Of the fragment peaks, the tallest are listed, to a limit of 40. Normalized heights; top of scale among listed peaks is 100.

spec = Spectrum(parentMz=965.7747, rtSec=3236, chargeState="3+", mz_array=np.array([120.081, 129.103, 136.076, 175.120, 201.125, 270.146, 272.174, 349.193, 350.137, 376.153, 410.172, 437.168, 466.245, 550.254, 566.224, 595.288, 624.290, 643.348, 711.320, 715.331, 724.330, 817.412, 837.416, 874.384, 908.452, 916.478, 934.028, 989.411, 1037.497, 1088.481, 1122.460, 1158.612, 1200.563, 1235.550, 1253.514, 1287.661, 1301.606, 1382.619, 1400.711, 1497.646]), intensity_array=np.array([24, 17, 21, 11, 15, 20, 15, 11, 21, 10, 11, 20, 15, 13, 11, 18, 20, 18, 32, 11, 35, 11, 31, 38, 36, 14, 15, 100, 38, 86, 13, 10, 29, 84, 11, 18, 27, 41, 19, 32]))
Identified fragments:
175.120	y1 +R
466.245	y4 +SGF
595.288	y5 +E
724.330	y6 +E
837.416	y7 +L
908.452	y8 +A
1037.497	y9 +E
1200.563	y10 +Y
1301.606	y11 +T
715.331	b7
1122.460	b10 +YED
1253.514	b11 +M
120.081	imm F
136.076	imm Y
Putative peptide: AGKDDLDYEDMLEVTYEALEESGFR, 0.99
PTMs: none; Molecular formula: C125H187N29O48S; Calculated monoisotopic mass: 2894.2804 Da; Bonds covered: 12 of 24; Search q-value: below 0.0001; Organism: Nitratidesulfovibrio vulgaris; Stretches of unproven order: A1-D7, Y8-D10, L12-V14, S22-F24
Another precursor seems to contribute: ISSFDFFVDYSGSMAMK/2 at m/z 966.43, with b2 201.125, y3 349.193, b5 550.254, y6 624.290, y7 711.320, y8 874.384, y9 989.411, y10 1088.481, y11 1235.550, y12 1382.619, y13 1497.646

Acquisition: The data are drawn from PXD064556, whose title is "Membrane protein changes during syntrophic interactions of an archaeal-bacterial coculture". Species in the dataset: Nitratidesulfovibrio vulgaris str. Hildenborough and Methanococcus maripaludis S2. Recorded for this sample: material: whole cells; medium: CCMA medium, anaerobic, 37 °C; time: stationary phase. Proteolytic enzyme: trypsin. Acquisition details: instrument Orbitrap Exploris 480, fragmentation HCD.